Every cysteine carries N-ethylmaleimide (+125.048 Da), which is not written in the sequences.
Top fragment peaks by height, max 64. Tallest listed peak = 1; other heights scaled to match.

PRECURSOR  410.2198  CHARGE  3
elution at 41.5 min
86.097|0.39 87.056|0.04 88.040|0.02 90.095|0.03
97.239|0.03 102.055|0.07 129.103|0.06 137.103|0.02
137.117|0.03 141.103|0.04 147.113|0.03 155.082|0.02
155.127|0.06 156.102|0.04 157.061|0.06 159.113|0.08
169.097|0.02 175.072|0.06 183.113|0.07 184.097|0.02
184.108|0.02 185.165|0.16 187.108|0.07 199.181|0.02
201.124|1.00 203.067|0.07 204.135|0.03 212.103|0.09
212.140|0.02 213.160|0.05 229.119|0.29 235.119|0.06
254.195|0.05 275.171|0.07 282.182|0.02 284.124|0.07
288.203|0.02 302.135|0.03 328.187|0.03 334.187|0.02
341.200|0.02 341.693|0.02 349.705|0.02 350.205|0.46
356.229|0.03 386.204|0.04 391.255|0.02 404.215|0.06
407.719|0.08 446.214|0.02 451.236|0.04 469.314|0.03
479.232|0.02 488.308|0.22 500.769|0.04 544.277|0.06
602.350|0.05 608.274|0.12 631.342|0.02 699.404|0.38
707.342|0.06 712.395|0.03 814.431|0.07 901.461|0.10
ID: DLVSDPNPHVK[Label:13C(6)15N(2)], 0.99
Modifications: a heavy SILAC label on K11 | Precursor mass error: +3.0 ppm
Peaks accounted for:
y1	155.127
y2	254.195
y3	391.255
y4	488.308
y5	602.350
y6	699.404
y6++	350.205
y7	814.431
y7++	407.719
y8	901.461
y8++	451.236
y9++	500.769
b2	229.119
b3	328.187
y1-H2O	137.117
y6-NH3++	341.693
a1	88.040
a2	201.124
p-H2O+++	404.215
VS-CO internal	159.113
VS-H2O internal	169.097
SD-CO internal	175.072
PN-CO internal	184.108
LV-CO internal	185.165
VS internal	187.108
SD internal	203.067
PN internal	212.103
LV internal	213.160
PH internal	235.119
VSD-H2O internal	284.124
VSD internal	302.135
PHV internal	334.187
PNPH internal	446.214
imm L/I	86.097
imm N	87.056

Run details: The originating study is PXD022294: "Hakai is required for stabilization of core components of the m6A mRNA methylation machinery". Sample organism: Drosophila melanogaster. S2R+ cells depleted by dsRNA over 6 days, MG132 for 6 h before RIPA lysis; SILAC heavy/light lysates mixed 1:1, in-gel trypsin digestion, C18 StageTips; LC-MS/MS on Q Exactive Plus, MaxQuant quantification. Recorded for this sample: strain: S2R+; material: cells; silac mix: Hakai knockdown (heavy) vs lacZ control knockdown (light), forward. Proteins were subjected to digestion with trypsin. For these measurements the instrument was Q Exactive Plus and fragmentation was done by HCD.